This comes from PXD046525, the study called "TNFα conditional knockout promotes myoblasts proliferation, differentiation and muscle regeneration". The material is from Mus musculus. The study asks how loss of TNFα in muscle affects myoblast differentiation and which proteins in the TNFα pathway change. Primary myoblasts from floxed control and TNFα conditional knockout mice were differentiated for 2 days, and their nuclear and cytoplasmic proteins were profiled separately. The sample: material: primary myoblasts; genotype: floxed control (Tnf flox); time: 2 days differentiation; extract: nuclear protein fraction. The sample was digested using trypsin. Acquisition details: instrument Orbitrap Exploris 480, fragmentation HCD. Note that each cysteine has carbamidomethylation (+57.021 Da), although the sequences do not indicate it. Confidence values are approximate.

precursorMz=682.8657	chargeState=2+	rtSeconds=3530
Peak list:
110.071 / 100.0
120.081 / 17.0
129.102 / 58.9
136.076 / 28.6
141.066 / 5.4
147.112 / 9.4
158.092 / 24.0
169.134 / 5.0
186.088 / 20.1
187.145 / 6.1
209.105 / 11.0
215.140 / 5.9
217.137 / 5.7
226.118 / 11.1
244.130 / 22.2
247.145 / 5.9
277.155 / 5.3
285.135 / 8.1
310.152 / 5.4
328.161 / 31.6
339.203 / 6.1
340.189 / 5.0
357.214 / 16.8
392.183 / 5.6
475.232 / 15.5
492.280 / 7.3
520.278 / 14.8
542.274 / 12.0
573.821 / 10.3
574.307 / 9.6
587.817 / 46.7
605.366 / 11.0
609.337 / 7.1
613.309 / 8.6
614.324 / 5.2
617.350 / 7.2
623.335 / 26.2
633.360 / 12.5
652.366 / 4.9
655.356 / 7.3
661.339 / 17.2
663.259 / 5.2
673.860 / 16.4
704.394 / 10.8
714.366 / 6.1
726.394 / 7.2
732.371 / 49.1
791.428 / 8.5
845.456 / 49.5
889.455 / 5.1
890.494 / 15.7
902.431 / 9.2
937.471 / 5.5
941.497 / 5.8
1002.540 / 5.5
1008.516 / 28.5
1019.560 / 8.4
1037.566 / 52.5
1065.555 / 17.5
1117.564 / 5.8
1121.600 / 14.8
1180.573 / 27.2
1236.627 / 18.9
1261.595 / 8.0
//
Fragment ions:
- H immonium, 110.071
- F immonium, 120.081
- Y immonium, 136.076
- HA internal, 209.105
- b2-H2O+, 226.118
- b2+, 244.130
- VF internal, 247.145
- LY internal, 277.155
- FH internal, 285.135
- y3-H2O+, 310.152
- y3+, 328.161
- b3-H2O+, 339.203
- b3-NH3+, 340.189
- b3+, 357.214
- DLY internal, 392.183
- y4+, 475.232
- a4+, 492.280
- b4+, 520.278
- b10++, 587.817
- a5+, 605.366
- b11-H2O++, 614.324
- b11++, 623.335
- b5+, 633.360
- precursor-H2O++, 673.860
- b6+, 704.394
- y7+, 732.371
- b7+, 791.428
- y8+, 845.456
- b8+, 890.494
- y9+, 1008.516
- b9-H2O+, 1019.560
- b9+, 1037.566
- y10+, 1121.600
- y11+, 1236.627
Ranking:
* KDLYLASVFHAT (confidence 0.99)
Modifications: none | Monoisotopic mass: 1363.7136 Da | Share of listed intensity explained: 68% | Bond coverage: 11 of 11 | Protein match: Serpin H1 (Serpinh1, P19324) | Measured neutral mass: 1363.717 Da | Residues the ladder does not order: none